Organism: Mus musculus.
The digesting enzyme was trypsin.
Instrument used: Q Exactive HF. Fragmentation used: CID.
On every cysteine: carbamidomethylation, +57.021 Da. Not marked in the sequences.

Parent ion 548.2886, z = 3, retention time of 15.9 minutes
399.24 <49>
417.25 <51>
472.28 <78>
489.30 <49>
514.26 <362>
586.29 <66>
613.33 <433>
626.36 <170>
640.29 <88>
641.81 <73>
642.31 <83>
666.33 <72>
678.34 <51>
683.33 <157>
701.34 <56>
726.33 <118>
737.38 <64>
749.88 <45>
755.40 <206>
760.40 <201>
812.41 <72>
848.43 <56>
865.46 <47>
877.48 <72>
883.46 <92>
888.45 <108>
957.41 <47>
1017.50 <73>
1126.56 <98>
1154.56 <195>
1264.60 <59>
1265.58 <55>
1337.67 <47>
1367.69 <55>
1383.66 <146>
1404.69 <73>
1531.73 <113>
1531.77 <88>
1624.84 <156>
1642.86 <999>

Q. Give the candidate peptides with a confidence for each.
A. LREN[+0.9840]VFQEHQTLK, 0.98

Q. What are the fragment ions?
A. 489.30 [y4]; 626.36 [y5]; 755.40 [y6]; 883.46 [y7]; 399.24 [b3]; 514.26 [b4]; 613.33 [b5]; 760.40 [b6]; 888.45 [b7]; 1017.50 [b8]; 1154.56 [b9]; 641.81 [b10^2]; 1383.66 [b11]; 472.28 [y4-NH3]; 865.46 [y7-H2O]; 678.34 [y11-H2O^2]; 1264.60 [b10-H2O]; 1265.58 [b10-NH3]; 683.33 [b11-H2O^2]; 1126.56 [a9]; 1642.86 [prec]; 642.31 [b10^2 isotope]

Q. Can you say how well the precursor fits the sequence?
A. That is an error of -2.1 ppm, since the calculated m/z is 548.2898.

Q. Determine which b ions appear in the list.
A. b3, b4, b5, b6, b7, b8, b9, b10 and b11.

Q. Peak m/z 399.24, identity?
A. The peak at m/z 399.24 is assigned to b3, which represents the first 3 residues (LRE), charge 1+.

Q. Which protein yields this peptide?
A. Src substrate cortactin (Cttn, Q60598), residues 58 to 70.